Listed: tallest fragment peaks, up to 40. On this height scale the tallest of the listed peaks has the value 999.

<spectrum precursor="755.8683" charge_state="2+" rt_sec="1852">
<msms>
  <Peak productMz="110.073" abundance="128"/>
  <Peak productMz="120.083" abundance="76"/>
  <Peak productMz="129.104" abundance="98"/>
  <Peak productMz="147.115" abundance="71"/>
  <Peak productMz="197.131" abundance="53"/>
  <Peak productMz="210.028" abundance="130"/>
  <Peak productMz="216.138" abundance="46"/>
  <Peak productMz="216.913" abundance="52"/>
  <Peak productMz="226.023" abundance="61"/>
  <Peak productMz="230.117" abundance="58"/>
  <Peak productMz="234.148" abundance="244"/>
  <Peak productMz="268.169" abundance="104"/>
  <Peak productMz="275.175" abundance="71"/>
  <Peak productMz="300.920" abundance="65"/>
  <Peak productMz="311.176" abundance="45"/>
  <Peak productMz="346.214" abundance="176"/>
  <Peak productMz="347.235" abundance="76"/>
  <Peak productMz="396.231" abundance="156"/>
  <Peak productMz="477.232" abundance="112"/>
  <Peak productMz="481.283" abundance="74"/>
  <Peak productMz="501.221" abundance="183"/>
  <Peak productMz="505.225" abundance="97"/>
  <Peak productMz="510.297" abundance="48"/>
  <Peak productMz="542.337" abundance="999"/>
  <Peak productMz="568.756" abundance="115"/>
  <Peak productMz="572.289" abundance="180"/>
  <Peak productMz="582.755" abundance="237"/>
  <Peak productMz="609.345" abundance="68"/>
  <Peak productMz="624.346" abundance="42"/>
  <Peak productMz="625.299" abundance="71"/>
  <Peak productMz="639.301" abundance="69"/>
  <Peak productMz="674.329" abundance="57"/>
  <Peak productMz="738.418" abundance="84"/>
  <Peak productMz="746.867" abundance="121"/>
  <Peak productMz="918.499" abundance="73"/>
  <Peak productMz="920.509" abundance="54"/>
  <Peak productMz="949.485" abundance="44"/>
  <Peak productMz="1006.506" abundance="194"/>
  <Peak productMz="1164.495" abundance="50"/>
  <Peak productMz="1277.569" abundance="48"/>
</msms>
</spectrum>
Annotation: 110.073 -> H immonium, 120.083 -> F immonium, 129.104 -> y1-H2O+, 147.115 -> y1+, 216.138 -> y2-H2O+, 234.148 -> y2+, 347.235 -> y3+, 477.232 -> a4+, 501.221 -> b9++, 505.225 -> b4+, 510.297 -> y4+, 572.289 -> y10++, 582.755 -> b10++, 624.346 -> y5+, 639.301 -> b11++, 674.329 -> y12++, 746.867 -> parent-H2O++, 949.485 -> y8+, 1006.506 -> y9+, 1164.495 -> b10+, 1277.569 -> b11+
Assignment: YGFHGTSHNYISK, 0.99
Mods: none
Calculated monoisotopic mass: 1509.7001 Da
Precursor error: +14.5 ppm
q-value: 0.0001
Species: Brochothrix thermosphacta
Observed mass: 1509.722 Da
Order not shown by the fragments: G2-F3, T6-H8

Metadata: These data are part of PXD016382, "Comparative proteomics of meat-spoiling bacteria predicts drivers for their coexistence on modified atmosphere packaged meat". Sample details: material: bacterial cells; medium: meat simulation medium; time: exponential growth phase. Enzyme: trypsin. Fragmentation was carried out by HCD, with Q Exactive HF-X as the instrument.